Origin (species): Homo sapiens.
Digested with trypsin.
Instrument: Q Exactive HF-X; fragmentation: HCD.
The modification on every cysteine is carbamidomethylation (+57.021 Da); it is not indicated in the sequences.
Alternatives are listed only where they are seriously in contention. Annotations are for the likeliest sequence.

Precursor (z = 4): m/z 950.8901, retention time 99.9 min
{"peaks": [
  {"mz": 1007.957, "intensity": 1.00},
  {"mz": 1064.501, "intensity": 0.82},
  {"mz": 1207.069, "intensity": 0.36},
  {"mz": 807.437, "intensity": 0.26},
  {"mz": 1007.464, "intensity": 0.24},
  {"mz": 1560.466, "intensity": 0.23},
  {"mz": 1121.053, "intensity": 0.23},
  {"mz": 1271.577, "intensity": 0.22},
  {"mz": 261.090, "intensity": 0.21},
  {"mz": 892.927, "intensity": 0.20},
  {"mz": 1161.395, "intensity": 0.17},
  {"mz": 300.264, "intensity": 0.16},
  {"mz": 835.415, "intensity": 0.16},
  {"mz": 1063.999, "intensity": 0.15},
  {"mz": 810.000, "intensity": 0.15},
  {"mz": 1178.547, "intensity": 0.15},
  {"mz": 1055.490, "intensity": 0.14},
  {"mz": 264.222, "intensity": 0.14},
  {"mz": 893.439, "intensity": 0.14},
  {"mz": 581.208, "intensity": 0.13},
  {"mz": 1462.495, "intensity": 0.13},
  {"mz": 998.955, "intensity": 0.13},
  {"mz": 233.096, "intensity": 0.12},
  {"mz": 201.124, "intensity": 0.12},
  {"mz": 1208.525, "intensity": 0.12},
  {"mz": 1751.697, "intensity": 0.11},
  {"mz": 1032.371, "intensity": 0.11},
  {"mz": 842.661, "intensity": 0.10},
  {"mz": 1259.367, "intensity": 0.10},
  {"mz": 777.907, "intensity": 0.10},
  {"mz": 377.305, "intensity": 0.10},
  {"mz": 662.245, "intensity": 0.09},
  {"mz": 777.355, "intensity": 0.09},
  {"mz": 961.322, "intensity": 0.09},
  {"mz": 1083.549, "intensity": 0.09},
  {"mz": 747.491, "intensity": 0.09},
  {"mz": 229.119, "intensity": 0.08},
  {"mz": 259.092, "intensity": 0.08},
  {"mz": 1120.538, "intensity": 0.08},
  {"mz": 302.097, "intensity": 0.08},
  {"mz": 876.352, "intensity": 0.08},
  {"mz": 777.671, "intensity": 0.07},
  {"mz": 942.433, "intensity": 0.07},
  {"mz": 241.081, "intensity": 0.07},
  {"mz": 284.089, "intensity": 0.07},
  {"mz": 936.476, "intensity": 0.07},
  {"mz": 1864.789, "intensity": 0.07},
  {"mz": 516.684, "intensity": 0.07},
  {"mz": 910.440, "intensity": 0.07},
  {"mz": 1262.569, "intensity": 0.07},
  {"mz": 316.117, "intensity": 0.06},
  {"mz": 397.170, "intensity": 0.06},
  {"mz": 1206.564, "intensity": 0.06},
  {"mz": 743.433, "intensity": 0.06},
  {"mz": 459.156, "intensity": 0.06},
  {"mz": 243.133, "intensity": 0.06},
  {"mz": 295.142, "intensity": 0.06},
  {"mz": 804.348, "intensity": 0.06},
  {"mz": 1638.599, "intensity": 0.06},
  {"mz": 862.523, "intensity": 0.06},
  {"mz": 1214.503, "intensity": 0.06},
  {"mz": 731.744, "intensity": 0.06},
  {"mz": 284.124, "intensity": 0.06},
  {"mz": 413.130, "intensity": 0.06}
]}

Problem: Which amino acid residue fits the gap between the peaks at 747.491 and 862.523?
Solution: gap=115.032; residue=aspartate (D); residue mass=115.027

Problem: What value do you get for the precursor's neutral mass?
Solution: 3799.531 Da, where the mass equals 4 times (m/z − 1.00728).

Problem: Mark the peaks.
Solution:
264.22 y2 +IK[Label:2H(4)]
377.31 y3 +L
747.49 y6 +QLE
862.52 y7 +D
777.91 y13++
835.42 y14++ +D
892.93 y15++ +D
1007.96 y17++ +DD
1064.50 y18++ +L
1121.05 y19++ +L
1178.55 y20++ +D
1207.07 y21++ +G
1271.58 y22++ +E
261.09 b2 +ME
662.25 b7
1259.37 b12
1560.47 b15 +EGD
998.96 y17-H2O++
1055.49 y18-H2O++
1262.57 y22-H2O++
459.16 b4-H2O
961.32 b10-H3PO4
1161.40 b12-H3PO4
1462.50 b15-H3PO4
233.10 a2
201.12 int(DL-CO)
229.12 int(DL)
241.08 int(EE-H2O)
243.13 int(LE)
259.09 int(EE)
302.10 int(ADD)

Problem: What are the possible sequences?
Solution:
  MESEGGADDS[Phospho]AEEGDLLDDDDNEDR[Label:13C(6)]GDDQLELIK[Label:2H(4)]	0.90
  MES[Phospho]EGGADDSAEEGDLLDDDDNEDR[Label:13C(6)]GDDQLELIK[Label:2H(4)]	0.05
These differ only in where the modification sits.